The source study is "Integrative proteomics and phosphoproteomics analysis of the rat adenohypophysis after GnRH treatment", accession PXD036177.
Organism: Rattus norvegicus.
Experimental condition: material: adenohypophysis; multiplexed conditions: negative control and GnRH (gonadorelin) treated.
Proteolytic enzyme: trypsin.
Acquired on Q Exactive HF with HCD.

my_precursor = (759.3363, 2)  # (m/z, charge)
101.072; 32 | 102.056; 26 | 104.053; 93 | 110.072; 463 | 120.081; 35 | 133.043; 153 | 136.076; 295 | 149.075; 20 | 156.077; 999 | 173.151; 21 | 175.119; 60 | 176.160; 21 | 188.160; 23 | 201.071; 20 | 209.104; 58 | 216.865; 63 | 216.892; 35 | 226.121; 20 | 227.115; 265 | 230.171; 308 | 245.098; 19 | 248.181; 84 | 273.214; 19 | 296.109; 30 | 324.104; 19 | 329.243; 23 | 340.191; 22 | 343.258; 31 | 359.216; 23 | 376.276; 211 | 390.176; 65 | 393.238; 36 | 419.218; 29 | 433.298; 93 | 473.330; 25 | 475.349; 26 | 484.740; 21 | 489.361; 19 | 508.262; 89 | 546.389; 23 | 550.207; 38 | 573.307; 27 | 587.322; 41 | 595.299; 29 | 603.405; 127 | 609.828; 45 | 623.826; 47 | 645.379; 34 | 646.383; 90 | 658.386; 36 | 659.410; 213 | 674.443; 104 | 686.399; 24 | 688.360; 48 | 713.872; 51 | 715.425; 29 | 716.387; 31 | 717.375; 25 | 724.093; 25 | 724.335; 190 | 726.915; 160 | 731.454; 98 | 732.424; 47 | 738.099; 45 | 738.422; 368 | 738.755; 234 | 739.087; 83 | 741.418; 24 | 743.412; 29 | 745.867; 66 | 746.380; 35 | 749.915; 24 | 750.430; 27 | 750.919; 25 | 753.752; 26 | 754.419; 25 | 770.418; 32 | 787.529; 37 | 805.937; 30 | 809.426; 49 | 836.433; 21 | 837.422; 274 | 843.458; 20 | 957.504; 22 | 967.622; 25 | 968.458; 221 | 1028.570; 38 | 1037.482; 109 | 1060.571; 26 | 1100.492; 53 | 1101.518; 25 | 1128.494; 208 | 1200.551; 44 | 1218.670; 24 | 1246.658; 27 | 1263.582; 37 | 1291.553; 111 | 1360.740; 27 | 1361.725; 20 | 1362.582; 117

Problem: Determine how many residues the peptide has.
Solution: It has 10 residues.

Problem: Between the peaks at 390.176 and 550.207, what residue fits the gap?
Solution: The step is 160.031; cysteine (C) with carbamidomethylation has residue mass 160.031 and matches it.

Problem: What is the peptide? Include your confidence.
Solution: (tmt)-YDSELMC(cam)YAH, confident

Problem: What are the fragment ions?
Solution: imm(E) (102.056), imm(M) (104.053), imm(H) (110.072), imm(C(cam)) (133.043), imm(Y) (136.076), y1 (156.077), y2-18 (209.104), y2 (227.115), cleaved tag (230.171), int. C(cam)Y-28 (296.109), int. C(cam)Y (324.104), y3 (390.176), b1 (393.238), b2 (508.262), y4 (550.207), b3 (595.299), b4 (724.335), a5 (809.426), b5 (837.422), b6 (968.458), a7 (1100.492), b7 (1128.494), b8 (1291.553), b9 (1362.582)

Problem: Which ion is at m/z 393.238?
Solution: m/z 393.238 is b1: the first residue (Y), charge 1+.

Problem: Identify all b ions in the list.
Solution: b1, b2, b3, b4, b5, b6, b7, b8 and b9.